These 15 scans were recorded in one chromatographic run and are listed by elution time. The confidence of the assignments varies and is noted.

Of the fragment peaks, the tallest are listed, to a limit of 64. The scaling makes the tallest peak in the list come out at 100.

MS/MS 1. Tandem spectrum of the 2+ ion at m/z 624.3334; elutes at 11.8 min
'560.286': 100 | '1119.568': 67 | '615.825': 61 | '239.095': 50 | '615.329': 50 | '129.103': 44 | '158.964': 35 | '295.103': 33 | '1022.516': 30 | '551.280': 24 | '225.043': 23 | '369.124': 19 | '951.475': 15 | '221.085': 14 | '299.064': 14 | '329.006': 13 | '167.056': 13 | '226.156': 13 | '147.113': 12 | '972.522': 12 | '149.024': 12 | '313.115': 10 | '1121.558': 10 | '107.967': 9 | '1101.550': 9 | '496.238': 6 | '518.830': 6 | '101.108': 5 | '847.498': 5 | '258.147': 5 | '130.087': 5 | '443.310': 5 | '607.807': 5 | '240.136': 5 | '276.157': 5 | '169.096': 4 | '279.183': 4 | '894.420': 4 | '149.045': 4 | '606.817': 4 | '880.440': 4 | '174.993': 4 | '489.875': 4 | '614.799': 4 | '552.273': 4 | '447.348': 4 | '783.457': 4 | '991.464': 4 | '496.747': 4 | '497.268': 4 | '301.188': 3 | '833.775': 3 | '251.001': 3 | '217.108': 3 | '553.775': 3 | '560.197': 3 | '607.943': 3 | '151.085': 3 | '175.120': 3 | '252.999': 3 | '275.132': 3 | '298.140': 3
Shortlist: {"KPAAEKPVEEK and a sodium ion in place of a proton (+21.982 Da), position not fixed by the fragments": "high, 90%"}
Protein: Histone H2B.6 (H2B, O23629)
Fragment matches: 147.113 y1 | 276.157 y2 | 880.440 y7 | 951.475 y8 | 1022.516 y9 | 1119.568 y10 | 560.286 y10++ | 226.156 b2 | 497.268 b5 | 972.522 b9 | 1101.550 b10 | 551.280 b10++ | 129.103 y1-H2O | 130.087 y1-NH3 | 258.147 y2-H2O | 279.183 b3-H2O | 240.136 b5-H2O++ | 101.108 a1 | 615.329 prec-H2O++ | 615.825 prec-NH3++ | 169.096 internal PA

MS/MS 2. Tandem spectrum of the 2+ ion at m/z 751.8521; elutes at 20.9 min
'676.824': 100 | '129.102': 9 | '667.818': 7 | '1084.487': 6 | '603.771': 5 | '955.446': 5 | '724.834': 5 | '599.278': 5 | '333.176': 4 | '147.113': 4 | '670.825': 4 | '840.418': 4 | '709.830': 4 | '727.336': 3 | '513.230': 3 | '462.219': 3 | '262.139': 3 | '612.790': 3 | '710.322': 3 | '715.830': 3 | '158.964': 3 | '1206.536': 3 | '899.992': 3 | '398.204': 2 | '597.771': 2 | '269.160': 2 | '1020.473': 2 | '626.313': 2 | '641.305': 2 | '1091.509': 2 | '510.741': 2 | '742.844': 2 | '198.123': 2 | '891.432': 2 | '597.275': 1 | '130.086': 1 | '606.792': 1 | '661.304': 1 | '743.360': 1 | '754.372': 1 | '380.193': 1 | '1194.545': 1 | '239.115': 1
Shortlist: {"AGK(hex)EDIQHEADK": "moderate, 80%"}
Fragment matches: 147.113 y1 | 262.139 y2 | 333.176 y3 | 462.219 y4 | 599.278 y5 | 727.336 y6 | 840.418 y7 | 955.446 y8 | 1084.487 y9 | 129.102 y1-H2O | 130.086 y1-NH3 | 742.844 prec-H2O++

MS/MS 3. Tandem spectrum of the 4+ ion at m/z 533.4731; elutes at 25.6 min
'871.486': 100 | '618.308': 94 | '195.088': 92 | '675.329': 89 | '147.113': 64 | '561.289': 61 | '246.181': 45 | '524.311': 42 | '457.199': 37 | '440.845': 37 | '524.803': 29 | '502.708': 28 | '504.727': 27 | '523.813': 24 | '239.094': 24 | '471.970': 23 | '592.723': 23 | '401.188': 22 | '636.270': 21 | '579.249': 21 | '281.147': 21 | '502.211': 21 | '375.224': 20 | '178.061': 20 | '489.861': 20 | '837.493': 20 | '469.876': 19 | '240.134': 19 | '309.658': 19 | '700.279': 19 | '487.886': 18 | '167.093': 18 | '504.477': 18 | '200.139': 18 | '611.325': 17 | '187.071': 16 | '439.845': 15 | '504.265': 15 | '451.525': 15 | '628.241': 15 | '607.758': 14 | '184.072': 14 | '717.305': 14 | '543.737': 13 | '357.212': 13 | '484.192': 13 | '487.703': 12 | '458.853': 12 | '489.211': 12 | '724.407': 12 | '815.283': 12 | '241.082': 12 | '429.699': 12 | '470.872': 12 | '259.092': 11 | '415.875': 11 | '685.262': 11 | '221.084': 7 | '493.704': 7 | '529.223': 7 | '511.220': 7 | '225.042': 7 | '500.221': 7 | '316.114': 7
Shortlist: {"KEEDS(ph)EKEEAGGSGGGEEVK": "high, 95%"}
Modifications: phosphorylation on S5; Cleavages seen: 11 of 19
Fragment matches: 147.113 y1 | 246.181 y2 | 375.224 y3 | 504.265 y4 | 561.289 y5 | 281.147 y5++ | 618.308 y6 | 309.658 y6++ | 675.329 y7 | 502.211 b4 | 592.723 b9++ | 628.241 b10++ | 685.262 b12++ | 357.212 y3-H2O | 401.188 y9-H2O++ | 429.699 y10-H2O++ | 240.134 b2-H2O | 700.279 b6-H3PO4 | 543.737 b9-H3PO4++ | 579.249 b10-H3PO4++ | 607.758 b11-H3PO4++ | 636.270 b12-H3PO4++ | 529.223 prec-NH3++++ | 187.071 internal GE | 241.082 internal EE-H2O | 259.092 internal EE | 316.114 internal GEE

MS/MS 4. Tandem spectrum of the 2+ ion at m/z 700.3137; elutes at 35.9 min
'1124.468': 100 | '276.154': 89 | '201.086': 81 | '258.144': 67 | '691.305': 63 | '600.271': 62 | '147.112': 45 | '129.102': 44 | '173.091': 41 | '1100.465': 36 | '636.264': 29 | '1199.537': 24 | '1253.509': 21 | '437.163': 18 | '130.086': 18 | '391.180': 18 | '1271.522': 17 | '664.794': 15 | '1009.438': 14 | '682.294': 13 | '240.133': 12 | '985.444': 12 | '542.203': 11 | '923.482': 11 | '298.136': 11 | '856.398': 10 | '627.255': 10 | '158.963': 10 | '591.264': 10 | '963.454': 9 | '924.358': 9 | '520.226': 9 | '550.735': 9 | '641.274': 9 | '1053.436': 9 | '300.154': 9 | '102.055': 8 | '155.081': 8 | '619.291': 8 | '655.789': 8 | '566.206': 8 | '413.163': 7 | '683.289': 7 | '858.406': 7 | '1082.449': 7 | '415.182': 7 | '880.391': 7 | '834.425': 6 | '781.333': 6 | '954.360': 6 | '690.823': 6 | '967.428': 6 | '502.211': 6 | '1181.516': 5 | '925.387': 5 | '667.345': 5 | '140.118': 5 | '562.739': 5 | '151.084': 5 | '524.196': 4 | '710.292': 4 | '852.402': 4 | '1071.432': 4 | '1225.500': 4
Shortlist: {"AEVDESKVEDEK + a sodium ion in place of a proton (+21.982 Da) (site open)": "high, 90%"}
Fragment matches: 147.112 y1 | 276.154 y2 | 391.180 y3 | 520.226 y4 | 619.291 y5 | 834.425 y7 | 963.454 y8 | 1100.465 y9 | 550.735 y9++ | 1199.537 y10 | 600.271 y10++ | 664.794 y11++ | 201.086 b2 | 300.154 b3 | 437.163 b4 | 566.206 b5 | 781.333 b7 | 880.391 b8 | 1009.438 b9 | 1124.468 b10 | 562.739 b10++ | 1253.509 b11 | 627.255 b11++ | 129.102 y1-H2O | 130.086 y1-NH3 | 258.144 y2-H2O | 502.211 y4-H2O | 1082.449 y9-H2O | 1181.516 y10-H2O | 591.264 y10-H2O++ | 655.789 y11-H2O++ | 173.091 a2 | 852.402 a8 | 691.305 prec-H2O++ | 102.055 imm. E

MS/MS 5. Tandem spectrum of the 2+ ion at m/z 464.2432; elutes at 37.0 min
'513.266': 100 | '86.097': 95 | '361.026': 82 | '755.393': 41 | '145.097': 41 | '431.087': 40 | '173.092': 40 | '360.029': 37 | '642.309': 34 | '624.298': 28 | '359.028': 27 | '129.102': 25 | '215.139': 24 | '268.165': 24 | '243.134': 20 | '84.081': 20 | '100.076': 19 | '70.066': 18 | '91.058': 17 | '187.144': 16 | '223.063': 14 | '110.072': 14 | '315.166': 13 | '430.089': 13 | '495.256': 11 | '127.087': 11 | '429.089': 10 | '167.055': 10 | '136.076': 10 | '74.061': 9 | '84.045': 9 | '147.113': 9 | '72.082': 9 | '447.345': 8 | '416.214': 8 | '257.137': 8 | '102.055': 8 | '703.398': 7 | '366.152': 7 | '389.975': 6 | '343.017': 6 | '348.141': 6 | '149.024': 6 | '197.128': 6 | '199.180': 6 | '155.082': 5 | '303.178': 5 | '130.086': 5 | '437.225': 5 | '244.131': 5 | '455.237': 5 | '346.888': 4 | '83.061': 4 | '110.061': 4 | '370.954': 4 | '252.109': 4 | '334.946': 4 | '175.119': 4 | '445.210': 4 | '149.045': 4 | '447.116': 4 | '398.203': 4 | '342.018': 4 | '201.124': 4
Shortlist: {"ATIEPTAN(-nh3)K": "moderate, 75%"}
Fragment matches: 147.113 y1 | 244.131 y2 | 315.166 y3 | 416.214 y4 | 513.266 y5 | 257.137 y5++ | 642.309 y6 | 755.393 y7 | 173.092 b2 | 129.102 y1-H2O | 130.086 y1-NH3 | 398.203 y4-H2O | 495.256 y5-H2O | 624.298 y6-H2O | 155.082 b2-H2O | 268.165 b3-H2O | 145.097 a2 | 455.237 prec-H2O++ | 187.144 internal TI-CO | 197.128 internal TI-H2O | 215.139 internal TI | 243.134 internal IE | 70.066 imm. P | 74.061 imm. T | 84.045 imm. E-H2O | 84.081 imm. K-NH3 | 86.097 imm. L/I | 102.055 imm. E

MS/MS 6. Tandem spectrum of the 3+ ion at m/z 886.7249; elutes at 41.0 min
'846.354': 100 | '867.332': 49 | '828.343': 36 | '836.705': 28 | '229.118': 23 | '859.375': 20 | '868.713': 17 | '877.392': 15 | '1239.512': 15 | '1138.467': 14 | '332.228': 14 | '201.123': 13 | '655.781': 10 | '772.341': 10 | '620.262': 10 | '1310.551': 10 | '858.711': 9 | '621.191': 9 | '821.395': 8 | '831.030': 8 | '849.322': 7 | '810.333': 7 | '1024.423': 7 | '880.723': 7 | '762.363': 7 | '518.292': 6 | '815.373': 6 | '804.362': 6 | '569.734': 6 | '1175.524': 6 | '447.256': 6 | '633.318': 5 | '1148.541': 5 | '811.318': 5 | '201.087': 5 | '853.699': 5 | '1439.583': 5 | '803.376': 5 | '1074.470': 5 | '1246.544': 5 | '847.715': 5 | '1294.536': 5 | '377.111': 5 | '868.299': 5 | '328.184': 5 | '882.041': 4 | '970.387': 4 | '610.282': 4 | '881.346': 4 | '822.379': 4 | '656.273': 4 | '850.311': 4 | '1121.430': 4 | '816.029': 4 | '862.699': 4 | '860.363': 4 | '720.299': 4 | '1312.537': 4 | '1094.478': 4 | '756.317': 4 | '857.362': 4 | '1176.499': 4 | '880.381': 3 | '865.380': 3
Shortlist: {"VEVTK(hex)DEGQAEATNM(ox)DEDADGKK": "high, 90%"}
Modifications: a hexose on K5 and oxidation on M15; Cleavages seen: 16 of 22
Fragment matches: 332.228 y3 | 447.256 y4 | 518.292 y5 | 633.318 y6 | 762.363 y7 | 877.392 y8 | 1024.423 y9 | 1138.467 y10 | 569.734 y10++ | 1239.512 y11 | 620.262 y11++ | 1310.551 y12 | 655.781 y12++ | 1439.583 y13 | 720.299 y13++ | 970.387 y18++ | 853.699 y22+++ | 229.118 b2 | 328.184 b3 | 1148.541 b9 | 610.282 b10++ | 859.375 y8-H2O | 860.363 y8-NH3 | 1074.470 y10-CH4SO | 1121.430 y10-NH3 | 1246.544 y12-CH4SO | 201.123 a2 | 880.723 prec-H2O+++ | 377.111 internal NM(ox)D

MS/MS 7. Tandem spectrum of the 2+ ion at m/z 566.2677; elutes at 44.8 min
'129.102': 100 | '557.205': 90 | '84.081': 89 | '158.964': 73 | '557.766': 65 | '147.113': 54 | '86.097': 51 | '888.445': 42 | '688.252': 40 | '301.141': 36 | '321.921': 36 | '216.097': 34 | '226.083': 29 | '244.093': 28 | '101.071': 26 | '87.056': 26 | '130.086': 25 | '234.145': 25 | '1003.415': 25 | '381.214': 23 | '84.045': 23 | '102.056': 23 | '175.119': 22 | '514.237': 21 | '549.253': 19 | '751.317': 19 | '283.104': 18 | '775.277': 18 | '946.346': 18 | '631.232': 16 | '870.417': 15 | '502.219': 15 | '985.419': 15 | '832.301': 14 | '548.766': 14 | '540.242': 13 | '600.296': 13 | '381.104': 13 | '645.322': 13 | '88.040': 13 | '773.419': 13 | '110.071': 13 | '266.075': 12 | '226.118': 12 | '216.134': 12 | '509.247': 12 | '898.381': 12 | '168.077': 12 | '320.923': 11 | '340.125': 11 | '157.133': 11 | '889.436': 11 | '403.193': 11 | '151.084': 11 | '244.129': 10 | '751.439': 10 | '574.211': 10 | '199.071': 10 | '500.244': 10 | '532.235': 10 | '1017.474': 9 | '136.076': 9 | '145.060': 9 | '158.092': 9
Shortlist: {"NEDKLEFSK and a sodium ion in place of a proton (+21.982 Da), position not fixed by the fragments": "high, 90%"}
Fragment matches: 147.113 y1 | 234.145 y2 | 381.214 y3 | 532.235 y4 | 645.322 y5 | 773.419 y6 | 888.445 y7 | 1017.474 y8 | 509.247 y8++ | 244.093 b2 | 600.296 b5 | 751.317 b6 | 898.381 b7 | 985.419 b8 | 129.102 y1-H2O | 130.086 y1-NH3 | 216.134 y2-H2O | 500.244 y8-H2O++ | 226.083 b2-H2O | 87.056 a1 | 216.097 a2 | 84.045 imm. E-H2O | 84.081 imm. K-NH3 | 86.097 imm. L/I | 88.040 imm. D | 102.056 imm. E

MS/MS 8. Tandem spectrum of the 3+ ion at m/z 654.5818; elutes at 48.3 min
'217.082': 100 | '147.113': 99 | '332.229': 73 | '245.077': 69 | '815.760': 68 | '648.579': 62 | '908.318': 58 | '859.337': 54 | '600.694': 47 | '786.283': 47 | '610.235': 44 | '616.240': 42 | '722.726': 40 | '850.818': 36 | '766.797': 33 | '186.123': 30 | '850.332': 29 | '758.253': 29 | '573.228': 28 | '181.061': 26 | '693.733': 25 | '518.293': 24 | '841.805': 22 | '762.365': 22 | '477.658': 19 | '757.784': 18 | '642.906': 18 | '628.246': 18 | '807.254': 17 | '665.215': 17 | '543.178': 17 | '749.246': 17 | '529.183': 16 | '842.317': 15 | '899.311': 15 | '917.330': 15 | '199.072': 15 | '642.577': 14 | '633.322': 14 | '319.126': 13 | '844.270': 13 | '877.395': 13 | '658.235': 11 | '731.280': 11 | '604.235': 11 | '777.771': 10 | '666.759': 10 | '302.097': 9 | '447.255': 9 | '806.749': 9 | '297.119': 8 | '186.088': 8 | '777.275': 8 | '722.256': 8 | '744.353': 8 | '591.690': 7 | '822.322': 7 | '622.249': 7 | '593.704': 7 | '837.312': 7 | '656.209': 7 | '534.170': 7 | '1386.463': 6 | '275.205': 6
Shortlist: {"DEGQAEATNMDEDADGKK and a calcium ion in place of two protons (+37.947 Da), position not fixed by the fragments": "high, 90%"}
Fragment matches: 147.113 y1 | 275.205 y2 | 332.229 y3 | 447.255 y4 | 518.293 y5 | 633.322 y6 | 762.365 y7 | 877.395 y8 | 731.280 y13++ | 766.797 y14++ | 859.337 y16++ | 573.228 y16+++ | 616.240 y17+++ | 245.077 b2 | 302.097 b3 | 908.318 b17++ | 744.353 y7-H2O | 757.784 y14-H2O++ | 850.332 y16-H2O++ | 850.818 y16-NH3++ | 899.311 b17-H2O++ | 217.082 a2 | 648.579 prec-H2O+++ | 186.088 internal GQ | 186.123 internal GK

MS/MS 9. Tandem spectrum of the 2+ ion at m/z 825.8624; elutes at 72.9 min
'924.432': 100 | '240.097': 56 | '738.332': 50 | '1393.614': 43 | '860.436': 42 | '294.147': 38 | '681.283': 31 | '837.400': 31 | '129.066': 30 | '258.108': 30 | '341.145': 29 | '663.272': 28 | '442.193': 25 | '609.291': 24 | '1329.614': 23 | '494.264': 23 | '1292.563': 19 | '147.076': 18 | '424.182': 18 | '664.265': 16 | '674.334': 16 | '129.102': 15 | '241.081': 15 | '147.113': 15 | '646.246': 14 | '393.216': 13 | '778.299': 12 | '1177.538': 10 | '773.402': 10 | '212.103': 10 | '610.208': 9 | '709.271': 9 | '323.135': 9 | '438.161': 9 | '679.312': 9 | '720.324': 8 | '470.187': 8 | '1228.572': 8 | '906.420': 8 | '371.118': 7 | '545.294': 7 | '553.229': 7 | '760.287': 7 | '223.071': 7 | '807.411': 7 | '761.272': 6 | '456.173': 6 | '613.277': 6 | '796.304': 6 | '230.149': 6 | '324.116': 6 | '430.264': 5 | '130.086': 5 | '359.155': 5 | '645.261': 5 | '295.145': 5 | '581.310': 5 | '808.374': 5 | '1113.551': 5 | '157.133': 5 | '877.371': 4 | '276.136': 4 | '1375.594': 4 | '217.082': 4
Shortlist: {"EQTDD(-h2o)GVSVEDTVM(ox)K": "low, 45%", "EQTD(-h2o)DGVSVEDTVM(ox)K": "low, 45%"}
Too few site-determining ions to place the modification firmly.
Fragment matches, taking the likeliest candidate: 147.113 y1 | 294.147 y2 | 393.216 y3 | 494.264 y4 | 609.291 y5 | 738.332 y6 | 837.400 y7 | 924.432 y8 | 1177.538 y11 | 1292.563 y12 | 1393.614 y13 | 258.108 b2 | 359.155 b3 | 129.102 y1-H2O | 130.086 y1-NH3 | 230.149 y2-CH4SO | 276.136 y2-H2O | 430.264 y4-CH4SO | 545.294 y5-CH4SO | 674.334 y6-CH4SO | 720.324 y6-H2O | 773.402 y7-CH4SO | 860.436 y8-CH4SO | 906.420 y8-H2O | 1228.572 y12-CH4SO | 1329.614 y13-CH4SO | 1375.594 y13-H2O | 240.097 b2-H2O | 241.081 b2-NH3 | 341.145 b3-H2O | 456.173 b4-H2O | 610.208 b6-H2O | 709.271 b7-H2O | 796.304 b8-H2O | 217.082 internal TD | 371.118 internal TDD(-h2o)G

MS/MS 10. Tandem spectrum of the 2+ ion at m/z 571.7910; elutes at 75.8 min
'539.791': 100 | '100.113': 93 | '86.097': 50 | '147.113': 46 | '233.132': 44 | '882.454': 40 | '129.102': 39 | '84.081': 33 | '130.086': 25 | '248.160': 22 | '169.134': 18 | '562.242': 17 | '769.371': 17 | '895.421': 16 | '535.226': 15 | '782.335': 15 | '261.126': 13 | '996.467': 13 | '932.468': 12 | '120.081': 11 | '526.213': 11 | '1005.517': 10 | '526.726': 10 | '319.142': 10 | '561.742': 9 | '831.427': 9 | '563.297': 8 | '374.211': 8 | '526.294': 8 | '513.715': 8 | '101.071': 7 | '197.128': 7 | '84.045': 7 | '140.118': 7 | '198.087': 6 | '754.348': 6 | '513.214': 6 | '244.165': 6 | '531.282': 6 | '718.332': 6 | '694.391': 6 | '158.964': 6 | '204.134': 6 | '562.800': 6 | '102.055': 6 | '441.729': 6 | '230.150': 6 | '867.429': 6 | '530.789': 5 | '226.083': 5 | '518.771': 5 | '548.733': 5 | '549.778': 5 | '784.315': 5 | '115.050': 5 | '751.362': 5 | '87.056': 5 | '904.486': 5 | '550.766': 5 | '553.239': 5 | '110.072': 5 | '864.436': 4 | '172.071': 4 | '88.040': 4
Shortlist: {"M(ox)IIQEELTK plus a sodium ion in place of a proton (+21.982 Da), site not determined": "high, 90%"}
Fragment matches: 147.113 y1 | 248.160 y2 | 769.371 y6 | 882.454 y7 | 441.729 y7++ | 261.126 b2 | 374.211 b3 | 782.335 b6 | 895.421 b7 | 996.467 b8 | 129.102 y1-H2O | 130.086 y1-NH3 | 230.150 y2-H2O | 751.362 y6-H2O | 864.436 y7-H2O | 197.128 b2-CH4SO | 831.427 b7-CH4SO | 932.468 b8-CH4SO | 233.132 a2 | 867.429 a7 | 539.791 prec-CH4SO++ | 84.045 imm. E-H2O | 84.081 imm. K-NH3 | 86.097 imm. L/I | 101.071 imm. Q | 102.055 imm. E

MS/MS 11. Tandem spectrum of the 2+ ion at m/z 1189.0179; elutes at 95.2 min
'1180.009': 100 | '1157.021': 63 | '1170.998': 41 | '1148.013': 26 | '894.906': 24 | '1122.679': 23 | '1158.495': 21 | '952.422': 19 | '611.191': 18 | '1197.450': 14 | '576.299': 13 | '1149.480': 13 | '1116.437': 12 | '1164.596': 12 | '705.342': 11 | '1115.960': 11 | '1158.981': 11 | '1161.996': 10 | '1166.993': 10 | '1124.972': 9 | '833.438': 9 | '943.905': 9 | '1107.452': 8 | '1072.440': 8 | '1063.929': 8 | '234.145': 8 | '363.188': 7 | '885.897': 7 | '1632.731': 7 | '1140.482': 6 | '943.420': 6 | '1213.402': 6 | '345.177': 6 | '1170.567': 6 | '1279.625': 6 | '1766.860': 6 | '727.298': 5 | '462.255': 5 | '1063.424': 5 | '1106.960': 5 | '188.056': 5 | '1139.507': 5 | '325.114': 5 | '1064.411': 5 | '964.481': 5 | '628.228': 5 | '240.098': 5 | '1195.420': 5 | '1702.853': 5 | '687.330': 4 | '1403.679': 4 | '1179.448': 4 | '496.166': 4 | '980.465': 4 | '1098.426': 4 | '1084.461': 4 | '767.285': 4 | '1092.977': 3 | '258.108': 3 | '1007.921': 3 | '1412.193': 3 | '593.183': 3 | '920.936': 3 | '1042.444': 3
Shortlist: {"EQTDDGVSVEDTVM(ox)KENVESK plus a sodium ion in place of a proton (+21.982 Da), site not determined": "high, 90%"}
Fragment matches: 234.145 y2 | 363.188 y3 | 462.255 y4 | 576.299 y5 | 705.342 y6 | 833.438 y7 | 980.465 y8 | 1766.860 y16 | 258.108 b2 | 496.166 b4 | 611.191 b5 | 767.285 b7 | 1197.450 b11 | 1007.921 b18++ | 1072.440 b19++ | 1115.960 b20++ | 345.177 y3-H2O | 687.330 y6-H2O | 1702.853 y16-CH4SO | 240.098 b2-H2O | 593.183 b5-H2O | 1064.411 b10-H2O | 1179.448 b11-H2O | 1063.929 b19-NH3++ | 1106.960 b20-H2O++ | 1107.452 b20-NH3++ | 1157.021 prec-CH4SO++ | 1180.009 prec-H2O++

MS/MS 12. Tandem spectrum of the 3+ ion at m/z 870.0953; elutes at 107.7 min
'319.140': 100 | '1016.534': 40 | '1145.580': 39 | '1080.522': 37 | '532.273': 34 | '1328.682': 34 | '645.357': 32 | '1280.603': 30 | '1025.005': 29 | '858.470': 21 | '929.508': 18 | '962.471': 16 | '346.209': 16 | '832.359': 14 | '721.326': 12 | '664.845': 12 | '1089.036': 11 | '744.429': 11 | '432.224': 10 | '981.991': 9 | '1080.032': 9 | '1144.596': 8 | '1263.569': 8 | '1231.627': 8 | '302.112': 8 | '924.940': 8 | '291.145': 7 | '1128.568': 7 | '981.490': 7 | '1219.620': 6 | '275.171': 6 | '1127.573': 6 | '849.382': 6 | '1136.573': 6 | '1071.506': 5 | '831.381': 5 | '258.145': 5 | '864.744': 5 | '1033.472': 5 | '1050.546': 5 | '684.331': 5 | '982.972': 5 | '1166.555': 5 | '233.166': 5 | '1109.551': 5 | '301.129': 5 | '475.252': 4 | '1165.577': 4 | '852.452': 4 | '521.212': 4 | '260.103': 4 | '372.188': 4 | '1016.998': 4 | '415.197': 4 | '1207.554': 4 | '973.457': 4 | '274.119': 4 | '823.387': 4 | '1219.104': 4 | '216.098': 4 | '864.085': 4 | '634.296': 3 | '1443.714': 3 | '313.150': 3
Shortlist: unidentified

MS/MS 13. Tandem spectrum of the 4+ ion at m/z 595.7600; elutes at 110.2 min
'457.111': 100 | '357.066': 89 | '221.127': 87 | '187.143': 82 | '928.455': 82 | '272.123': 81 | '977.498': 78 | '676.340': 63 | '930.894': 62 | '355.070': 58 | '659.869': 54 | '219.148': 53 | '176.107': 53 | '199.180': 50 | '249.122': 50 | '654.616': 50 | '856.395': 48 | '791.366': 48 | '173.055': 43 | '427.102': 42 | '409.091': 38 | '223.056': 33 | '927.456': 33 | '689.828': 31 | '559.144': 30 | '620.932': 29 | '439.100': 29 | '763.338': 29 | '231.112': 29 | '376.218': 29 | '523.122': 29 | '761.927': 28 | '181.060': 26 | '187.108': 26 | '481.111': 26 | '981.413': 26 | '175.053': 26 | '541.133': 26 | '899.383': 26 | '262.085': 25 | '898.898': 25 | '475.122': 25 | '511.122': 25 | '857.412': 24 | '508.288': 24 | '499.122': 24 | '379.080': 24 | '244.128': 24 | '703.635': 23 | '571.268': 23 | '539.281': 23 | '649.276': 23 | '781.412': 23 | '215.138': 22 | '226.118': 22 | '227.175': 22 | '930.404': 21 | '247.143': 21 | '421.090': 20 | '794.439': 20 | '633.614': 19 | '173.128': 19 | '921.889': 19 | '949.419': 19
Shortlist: {"GDVFTC[+45.9877]SVM[+15.9949]HEALHN[+0.9840]HYTQK": "high, 90%"}
Fragment matches: 376.218 y3 | 539.281 y4 | 676.340 y5 | 226.118 y5+++ | 791.366 y6 | 689.828 y11++ | 763.338 y12++ | 856.395 y14++ | 571.268 y14+++ | 930.894 y15++ | 620.932 y15+++ | 981.413 y16++ | 654.616 y16+++ | 703.635 y17+++ | 173.055 b2 | 272.123 b3 | 898.898 y15-CH4SO++ | 921.889 y15-H2O++ | 949.419 y16-CH4SO++ | 244.128 a3

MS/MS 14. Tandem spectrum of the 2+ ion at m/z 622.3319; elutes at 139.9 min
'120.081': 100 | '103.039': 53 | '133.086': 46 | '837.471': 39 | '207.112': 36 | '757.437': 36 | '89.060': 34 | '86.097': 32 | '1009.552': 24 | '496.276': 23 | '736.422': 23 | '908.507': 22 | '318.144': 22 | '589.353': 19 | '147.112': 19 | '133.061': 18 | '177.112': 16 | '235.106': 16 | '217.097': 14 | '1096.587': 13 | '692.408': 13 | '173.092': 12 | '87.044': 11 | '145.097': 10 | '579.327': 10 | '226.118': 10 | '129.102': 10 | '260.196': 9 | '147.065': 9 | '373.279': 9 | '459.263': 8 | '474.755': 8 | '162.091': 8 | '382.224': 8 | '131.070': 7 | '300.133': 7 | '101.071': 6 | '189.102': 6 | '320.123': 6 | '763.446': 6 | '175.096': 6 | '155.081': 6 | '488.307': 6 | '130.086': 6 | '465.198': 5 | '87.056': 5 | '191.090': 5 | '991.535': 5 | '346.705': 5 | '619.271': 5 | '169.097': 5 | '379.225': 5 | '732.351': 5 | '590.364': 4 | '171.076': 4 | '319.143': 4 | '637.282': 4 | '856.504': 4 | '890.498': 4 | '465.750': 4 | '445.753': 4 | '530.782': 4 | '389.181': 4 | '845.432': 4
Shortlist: {"FSTATFTDILK": "very high, 99%"}
Modifications: none; Cleavages seen: 10 of 10
Fragment matches: 147.112 y1 | 260.196 y2 | 373.279 y3 | 488.307 y4 | 589.353 y5 | 736.422 y6 | 837.471 y7 | 908.507 y8 | 1009.552 y9 | 1096.587 y10 | 235.106 b2 | 129.102 y1-H2O | 130.086 y1-NH3 | 890.498 y8-H2O | 445.753 y8-H2O++ | 991.535 y9-H2O | 496.276 y9-H2O++ | 217.097 b2-H2O | 318.144 b3-H2O | 389.181 b4-H2O | 207.112 a2 | 145.097 internal TA-CO | 155.081 internal TA-H2O | 173.092 internal TA | 465.198 internal TFTD | 86.097 imm. L/I | 120.081 imm. F

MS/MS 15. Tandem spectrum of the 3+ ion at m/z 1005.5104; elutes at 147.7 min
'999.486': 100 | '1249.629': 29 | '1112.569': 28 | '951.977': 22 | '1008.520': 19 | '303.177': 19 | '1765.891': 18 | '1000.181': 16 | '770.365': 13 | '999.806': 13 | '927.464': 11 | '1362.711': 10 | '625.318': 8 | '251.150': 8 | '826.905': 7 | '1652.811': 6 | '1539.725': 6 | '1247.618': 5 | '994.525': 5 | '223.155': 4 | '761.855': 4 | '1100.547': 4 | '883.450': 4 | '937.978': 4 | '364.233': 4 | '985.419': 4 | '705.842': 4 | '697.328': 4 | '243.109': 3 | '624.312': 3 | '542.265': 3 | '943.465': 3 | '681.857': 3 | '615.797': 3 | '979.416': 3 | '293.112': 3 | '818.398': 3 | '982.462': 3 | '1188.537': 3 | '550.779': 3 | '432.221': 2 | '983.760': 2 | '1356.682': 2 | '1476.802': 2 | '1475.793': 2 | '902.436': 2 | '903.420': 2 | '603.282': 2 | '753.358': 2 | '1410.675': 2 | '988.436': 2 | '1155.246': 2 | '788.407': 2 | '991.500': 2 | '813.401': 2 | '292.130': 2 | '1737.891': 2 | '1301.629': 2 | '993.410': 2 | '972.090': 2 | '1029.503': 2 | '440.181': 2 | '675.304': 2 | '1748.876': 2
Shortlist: no confident match

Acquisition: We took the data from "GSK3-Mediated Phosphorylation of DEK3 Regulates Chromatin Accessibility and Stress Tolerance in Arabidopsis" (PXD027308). The sample material stems from Arabidopsis thaliana. The sample: material: seedling nuclei; time: 10 days old; genotype: DEK3 T313D-GFP (phospho-mimic); treatment: GFP immunoprecipitation; extract: anti-GFP pull-down of cross-linked nuclear extract. The proteins underwent trypsin digestion. The mass spectrometer used was Q Exactive, with HCD as the fragmentation method.